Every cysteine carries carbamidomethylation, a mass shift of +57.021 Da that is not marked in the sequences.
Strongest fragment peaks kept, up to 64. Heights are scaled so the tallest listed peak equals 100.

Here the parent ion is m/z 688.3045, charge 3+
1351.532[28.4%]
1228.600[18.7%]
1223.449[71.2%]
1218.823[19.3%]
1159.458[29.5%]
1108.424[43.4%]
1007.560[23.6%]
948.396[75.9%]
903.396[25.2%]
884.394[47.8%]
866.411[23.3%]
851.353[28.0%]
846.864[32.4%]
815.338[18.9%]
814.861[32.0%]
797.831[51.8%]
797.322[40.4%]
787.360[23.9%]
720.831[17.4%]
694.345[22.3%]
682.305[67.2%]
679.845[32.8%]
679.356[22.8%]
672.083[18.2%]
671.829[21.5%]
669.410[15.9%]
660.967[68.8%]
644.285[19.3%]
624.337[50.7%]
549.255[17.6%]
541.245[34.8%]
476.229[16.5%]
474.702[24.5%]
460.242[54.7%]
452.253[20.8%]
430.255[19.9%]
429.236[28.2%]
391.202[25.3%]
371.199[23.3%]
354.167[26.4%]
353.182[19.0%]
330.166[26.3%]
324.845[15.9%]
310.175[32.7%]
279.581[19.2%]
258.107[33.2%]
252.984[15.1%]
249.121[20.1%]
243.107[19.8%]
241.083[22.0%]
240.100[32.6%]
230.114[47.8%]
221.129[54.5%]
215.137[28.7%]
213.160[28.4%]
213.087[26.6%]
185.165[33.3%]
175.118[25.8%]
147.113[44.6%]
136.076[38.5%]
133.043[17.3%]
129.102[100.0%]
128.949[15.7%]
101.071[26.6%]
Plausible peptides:
- QELVNQKDCPYM(ox)CAYK	very high, 99%
Formula: C87H135N23O29S3 | Precursor mass error: -2.0 ppm | Intensity explained: 61% | Backbone bonds with an ion: 11 of 15 | Organism: Homo sapiens | Precursor neutral mass: 2061.892 Da | Stretches of unproven order: Q1-E2, N5-Q6, Y11-M12, C13-A14
Peak identities:
mz,ion
147.113,y1
310.175,y2
541.245,y4
851.353,y6
948.396,y7
474.702,y7^2+
1108.424,y8
1223.449,y9
1351.532,y10
797.322,y12^2+
846.864,y13^2+
903.396,y14^2+
258.107,b2
371.199,b3
129.102,y1-H2O
884.394,y7-CH4SO
1159.458,y9-CH4SO
814.861,y13-CH4SO^2+
240.100,b2-H2O
241.083,b2-NH3
353.182,b3-H2O
354.167,b3-NH3
452.253,b4-H2O
694.345,b6-H2O
549.255,b9-H2O^2+
101.071,a1
230.114,a2
682.305,prec-H2O^3+
185.165,int(LV-CO)
213.160,int(LV)
243.107,int(NQ)
133.043,imm. C(cam)
136.076,imm. Y
797.831,y12^2+ M+1

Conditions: The sample originates from Homo sapiens. Digested with trypsin. Which fragmentation method? HCD.